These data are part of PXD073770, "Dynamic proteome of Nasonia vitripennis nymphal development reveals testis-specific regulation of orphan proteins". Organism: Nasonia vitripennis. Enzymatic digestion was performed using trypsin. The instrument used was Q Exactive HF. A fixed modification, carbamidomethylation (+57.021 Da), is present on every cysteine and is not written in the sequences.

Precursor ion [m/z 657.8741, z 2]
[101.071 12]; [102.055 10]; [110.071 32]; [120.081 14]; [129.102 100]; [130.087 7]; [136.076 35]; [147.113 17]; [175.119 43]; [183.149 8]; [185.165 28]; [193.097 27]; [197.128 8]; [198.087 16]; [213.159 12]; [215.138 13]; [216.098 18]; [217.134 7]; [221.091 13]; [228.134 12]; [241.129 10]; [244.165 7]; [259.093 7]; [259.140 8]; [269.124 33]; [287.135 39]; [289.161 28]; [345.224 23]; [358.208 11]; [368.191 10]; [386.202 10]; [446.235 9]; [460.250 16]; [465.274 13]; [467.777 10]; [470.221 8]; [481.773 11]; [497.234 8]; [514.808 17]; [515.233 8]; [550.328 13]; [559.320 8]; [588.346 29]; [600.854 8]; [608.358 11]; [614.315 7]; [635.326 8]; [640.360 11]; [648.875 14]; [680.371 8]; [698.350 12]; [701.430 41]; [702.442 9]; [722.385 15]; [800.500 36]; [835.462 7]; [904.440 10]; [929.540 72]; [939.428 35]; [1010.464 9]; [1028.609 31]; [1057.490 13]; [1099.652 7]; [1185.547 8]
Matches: {"GGTAVEVIKDAVR": "very strong, 99%"}
Error: +2.5 ppm | Matched intensity: 49% | Backbone bonds with an ion: 10 of 12 | From protein: NADP-dependent oxidoreductase domain-containing protein (A0A7M6W5M5) | Location: 54-66 | Protein's organism: Nasonia vitripennis | Observed mass: 1313.734 Da | Stretches of unproven order: A11-V12
Matched peaks:
ion	m/z
y1	175.119
y3	345.224
y4	460.250
y5	588.346
y6	701.430
y7	800.500
y8	929.540
y8^2	465.274
y9	1028.609
y9^2	514.808
y10	1099.652
y10^2	550.328
y11^2	600.854
b3	216.098
b4	287.135
b5	386.202
b7	614.315
b3-H2O	198.087
b4-H2O	269.124
b5-H2O	368.191
b6-H2O	497.234
a4	259.140
a5	358.208
internal VI-CO	185.165
internal VI	213.159
imm(E)	102.055